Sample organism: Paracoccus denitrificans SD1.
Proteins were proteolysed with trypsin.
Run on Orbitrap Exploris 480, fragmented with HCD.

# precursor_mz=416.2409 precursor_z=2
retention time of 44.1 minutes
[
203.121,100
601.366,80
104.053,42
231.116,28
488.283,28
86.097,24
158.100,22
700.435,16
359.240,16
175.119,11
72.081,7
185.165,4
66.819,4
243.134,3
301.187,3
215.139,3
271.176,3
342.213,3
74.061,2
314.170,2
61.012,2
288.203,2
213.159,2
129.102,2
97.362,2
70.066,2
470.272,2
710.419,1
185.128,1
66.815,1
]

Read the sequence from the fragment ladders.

From precursor m/z 416.2409 and charge 2+, the neutral mass comes to 830.467 Da.

y series, read from the C-terminus, starting from water plus a proton (19.018):
y1 175.119: +156.101 = R
y2 288.203: +113.084 = L/I
y3 359.240: +71.037 = A
y4 488.283: +129.043 = E
y5 601.366: +113.083 = L/I
y6 700.435: +99.069 = V
Beyond the last y ion, up to the whole peptide (MH+): 131.04 = M

The peptide matched here is MVIEALR; its mass is calculated as 830.468 Da. The masses do not tell L from I, so that choice is not read from the ladders.

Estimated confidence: 99%
Explained peaks: 72.081 imm(V) | 86.097 imm(L/I) | 104.053 imm(M) | 175.119 y1 | 185.128 int. AL | 185.165 int. VI-CO | 203.121 a2 | 213.159 int. VI | 215.139 int. IE-CO | 231.116 b2 | 243.134 int. IE | 271.176 y2-NH3 | 288.203 y2 | 301.187 y5^2 | 314.170 int. IEA | 342.213 y3-NH3 | 359.240 y3 | 470.272 y4-H2O | 488.283 y4 | 601.366 y5 | 700.435 y6